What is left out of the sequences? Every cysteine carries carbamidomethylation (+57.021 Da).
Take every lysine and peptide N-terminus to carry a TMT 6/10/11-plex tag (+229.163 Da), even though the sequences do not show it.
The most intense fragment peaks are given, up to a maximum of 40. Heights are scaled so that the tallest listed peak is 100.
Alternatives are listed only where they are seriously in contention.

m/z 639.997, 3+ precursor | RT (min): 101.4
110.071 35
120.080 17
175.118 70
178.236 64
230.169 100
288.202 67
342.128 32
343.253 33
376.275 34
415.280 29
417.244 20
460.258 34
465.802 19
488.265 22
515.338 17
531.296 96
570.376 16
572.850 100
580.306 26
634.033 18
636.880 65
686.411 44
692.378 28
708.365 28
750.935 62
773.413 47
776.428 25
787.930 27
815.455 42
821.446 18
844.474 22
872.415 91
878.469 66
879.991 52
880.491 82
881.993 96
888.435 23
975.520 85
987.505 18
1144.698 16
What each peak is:
y1 +R: 175.118
y4 +ELY: 580.306
y5 +Q: 708.365
y6 +I: 821.446
y7 +G: 878.469
y8 +P: 975.520
y8^2: 488.265
b2 +TE: 460.258
b3 +A: 531.296
b6 +PED: 872.415
internal PED: 342.128
whole tag: 230.169
Proposed sequence: TEAPEDAPGIQELYR (confidence 0.99)
Modified residues: only the fixed ones; Molecular formula: C81[13C]4H133N20[15N]O29; Theoretical neutral mass: 1916.9683 Da; Bonds covered: 9 of 14; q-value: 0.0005; Taxon: Felis catus; Precursor neutral mass: 1916.969 Da; Order not shown by the fragments: T1-E2, P4-D6, E12-Y14
Further peaks fit a co-eluting peptide: IKETVDQVEELR, charge 3, m/z 639.71; its peaks: y2 288.202, y3 417.244, y6 773.413, y7 888.435, y8 987.505, b6 1144.698

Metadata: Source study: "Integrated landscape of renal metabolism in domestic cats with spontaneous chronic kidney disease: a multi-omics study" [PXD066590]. Species of origin: Felis catus. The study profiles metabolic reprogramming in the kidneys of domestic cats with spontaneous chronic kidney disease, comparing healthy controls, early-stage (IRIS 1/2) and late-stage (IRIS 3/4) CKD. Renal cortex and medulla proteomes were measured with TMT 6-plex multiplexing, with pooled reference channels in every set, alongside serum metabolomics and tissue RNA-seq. The digest was prepared with trypsin. Acquisition instrument: Orbitrap Fusion Lumos.